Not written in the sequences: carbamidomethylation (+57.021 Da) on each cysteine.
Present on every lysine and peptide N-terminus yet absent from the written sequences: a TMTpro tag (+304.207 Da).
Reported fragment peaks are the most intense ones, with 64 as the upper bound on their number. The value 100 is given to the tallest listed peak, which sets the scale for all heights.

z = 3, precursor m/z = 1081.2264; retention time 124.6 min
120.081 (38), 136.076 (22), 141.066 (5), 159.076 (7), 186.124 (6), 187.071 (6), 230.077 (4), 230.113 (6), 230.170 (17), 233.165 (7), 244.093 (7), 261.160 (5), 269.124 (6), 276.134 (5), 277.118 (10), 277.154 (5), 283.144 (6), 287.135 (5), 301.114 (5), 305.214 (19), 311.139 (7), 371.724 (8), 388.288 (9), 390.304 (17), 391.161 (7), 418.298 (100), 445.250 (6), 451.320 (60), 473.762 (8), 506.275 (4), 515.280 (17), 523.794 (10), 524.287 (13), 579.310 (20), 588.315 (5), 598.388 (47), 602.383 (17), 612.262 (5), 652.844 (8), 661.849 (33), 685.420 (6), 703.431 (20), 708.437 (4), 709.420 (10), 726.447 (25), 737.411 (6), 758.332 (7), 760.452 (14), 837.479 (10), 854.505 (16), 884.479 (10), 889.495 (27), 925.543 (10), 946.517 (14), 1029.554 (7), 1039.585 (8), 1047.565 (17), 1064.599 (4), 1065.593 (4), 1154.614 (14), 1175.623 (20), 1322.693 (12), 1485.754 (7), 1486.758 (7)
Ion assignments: 120.081 is imm(F) | 136.076 is imm(Y) | 141.066 is int. TG-H2O | 159.076 is int. TG | 187.071 is int. GE | 230.077 is int. DN | 230.113 is int. TQ | 233.165 is int. LF-CO | 244.093 is int. EN | 261.160 is int. LF | 269.124 is int. GTQ-H2O | 276.134 is int. QF | 277.118 is int. FE | 277.154 is int. YL | 283.144 is int. FY-CO | 287.135 is int. GTQ | 301.114 is int. DNA | 305.214 is tag ion | 311.139 is int. FY | 390.304 is a1 | 391.161 is int. FEN | 418.298 is b1 | 451.320 is y1 | 598.388 is y2 | 602.383 is b3 | 685.420 is b4-H2O | 703.431 is b4 | 708.437 is y3-H2O | 709.420 is y3-NH3 | 726.447 is y3 | 760.452 is b5 | 837.479 is y4-NH3 | 854.505 is y4 | 889.495 is b6 | 925.543 is y5 | 946.517 is b7 | 1029.554 is b8-H2O | 1039.585 is y6 | 1047.565 is b8 | 1154.614 is y7 | 1175.623 is b9 | 1322.693 is b10 | 1485.754 is b11 | 1486.758 is b11+i
Rank 1: LPSTGEGTQFYLFENVDNAQQFK
Posterior probability: 0.99
PTMs: only the fixed ones; Error: -0.5 ppm; Matched intensity: 77%; Backbone bonds with an ion: 17 of 22; Protein match: Heme oxygenase 2 (HMOX2, P30519); Protein positions: 177-199; Taxon: Homo sapiens; Observed mass: 3240.657 Da; Order taken from the database: P2-S3, L12-V16

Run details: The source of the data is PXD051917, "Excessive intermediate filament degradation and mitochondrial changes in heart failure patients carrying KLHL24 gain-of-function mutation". Sample from Homo sapiens. The protease used was trypsin. Fragmentation was carried out by HCD, with Orbitrap Exploris 480 as the instrument.